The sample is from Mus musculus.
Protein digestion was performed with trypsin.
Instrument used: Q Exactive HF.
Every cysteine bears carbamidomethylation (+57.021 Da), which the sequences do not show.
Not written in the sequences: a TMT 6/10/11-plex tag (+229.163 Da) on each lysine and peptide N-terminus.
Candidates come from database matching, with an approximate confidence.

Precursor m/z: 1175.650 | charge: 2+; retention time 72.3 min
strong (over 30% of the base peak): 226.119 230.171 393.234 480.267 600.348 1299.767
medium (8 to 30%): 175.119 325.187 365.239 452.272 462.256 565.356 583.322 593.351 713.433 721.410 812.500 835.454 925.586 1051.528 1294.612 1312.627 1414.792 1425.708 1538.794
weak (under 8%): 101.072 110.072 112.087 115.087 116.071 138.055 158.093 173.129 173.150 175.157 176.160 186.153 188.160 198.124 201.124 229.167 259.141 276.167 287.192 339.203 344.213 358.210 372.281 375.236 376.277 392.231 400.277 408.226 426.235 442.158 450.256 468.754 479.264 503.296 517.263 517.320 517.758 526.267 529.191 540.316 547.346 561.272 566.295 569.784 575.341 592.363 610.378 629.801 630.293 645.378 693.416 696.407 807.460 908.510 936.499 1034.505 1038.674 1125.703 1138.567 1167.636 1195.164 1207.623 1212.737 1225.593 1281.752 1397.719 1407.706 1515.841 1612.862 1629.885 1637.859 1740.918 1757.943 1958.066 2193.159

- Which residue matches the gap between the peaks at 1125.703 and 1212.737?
  The distance between the peaks is 87.034, which fits the residue mass of serine (S), 87.032.

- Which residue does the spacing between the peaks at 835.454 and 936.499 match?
  The peaks are 101.045 apart, matching threonine (T) with residue mass 101.048.

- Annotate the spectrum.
  - 175.12: y1
- 276.17: y2
- 375.24: y3
- 503.30: y4
- 600.35: y5
- 713.43: y6
- 812.50: y7
- 925.59: y8
- 1038.67: y9
- 1125.70: y10
- 1212.74: y11
- 1299.77: y12
- 1414.79: y13
- 1515.84: y14
- 1629.89: y15
- 1757.94: y16
- 1958.07: y18
- 393.23: b1
- 480.27: b2
- 593.35: b3
- 721.41: b4
- 835.45: b5
- 936.50: b6
- 1051.53: b7
- 1138.57: b8
- 1225.59: b9
- 1312.63: b10
- 1425.71: b11
- 1538.79: b12
- 1637.86: b13
- 158.09: y1-17
- 259.14: y2-17
- 358.21: y3-17
- 583.32: y5-17
- 696.41: y6-17
- 1281.75: y12-18
- 1612.86: y15-17
- 1740.92: y16-17
- 462.26: b2-18
- 575.34: b3-18
- 1034.51: b7-17
- 1294.61: b10-18
- 1407.71: b11-18
- 365.24: a1
- 452.27: a2
- 565.36: a3
- 693.42: a4
- 807.46: a5
- 908.51: a6
- 1397.72: a11
- 173.13: int. SI-28
- 198.12: int. PQ-28
- 201.12: int. SI
- 226.12: int. PQ
- 325.19: int. PQV
- 339.20: int. IPQ
- 426.24: int. PQVT
- 101.07: immonium Q
- 112.09: immonium R-17
- 230.17: intact tag

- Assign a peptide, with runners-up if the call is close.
  YSIQNTDSSSLLVIPQVTR
P(correct): 0.99

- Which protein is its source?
  Titin (Ttn, A2ASS6), residues 29107 to 29125.

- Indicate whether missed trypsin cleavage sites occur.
  None present.

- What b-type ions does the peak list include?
  b1, b2, b3, b4, b5, b6, b7, b8, b9, b10, b11, b12 and b13.